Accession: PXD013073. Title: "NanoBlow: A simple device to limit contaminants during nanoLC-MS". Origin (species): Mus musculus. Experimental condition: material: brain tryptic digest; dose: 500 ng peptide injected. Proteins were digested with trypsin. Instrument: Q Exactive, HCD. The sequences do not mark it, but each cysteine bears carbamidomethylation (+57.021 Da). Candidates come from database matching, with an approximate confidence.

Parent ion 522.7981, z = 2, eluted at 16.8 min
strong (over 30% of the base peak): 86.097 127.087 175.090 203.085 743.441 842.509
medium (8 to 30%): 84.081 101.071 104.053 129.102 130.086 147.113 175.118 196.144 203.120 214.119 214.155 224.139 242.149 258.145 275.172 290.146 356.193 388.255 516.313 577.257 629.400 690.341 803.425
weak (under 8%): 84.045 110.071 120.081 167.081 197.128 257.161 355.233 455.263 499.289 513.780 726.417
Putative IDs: {"AMVNLQIQK": 0.99}
Modifications: none
Calculated monoisotopic mass: 1043.5798 Da
Protein match: CDGSH iron-sulfur domain-containing protein 1 (Cisd1, Q91WS0)
Precursor neutral mass: 1043.582 Da
Residues whose order the peaks leave open: A1-M2
What each peak is:
ion	m/z
y1	147.113
y2	275.172
y3	388.255
y4	516.313
y5	629.400
y6	743.441
y7	842.509
b2	203.085
y1-H2O	129.102
y1-NH3	130.086
y2-H2O	257.161
y2-NH3	258.145
y4-NH3	499.289
y6-NH3	726.417
a2	175.090
VN internal	214.119
NLQ internal	356.193
VNLQ internal	455.263
imm Q-NH3	84.045
imm K-NH3	84.081
imm L/I	86.097
imm Q	101.071
imm M	104.053
Probably mixed in: QLLLTADDR/2 at m/z 522.79, with y1 175.118, b2 242.149, y2 290.146, b3 355.233, y5 577.257, y6 690.341, y7 803.425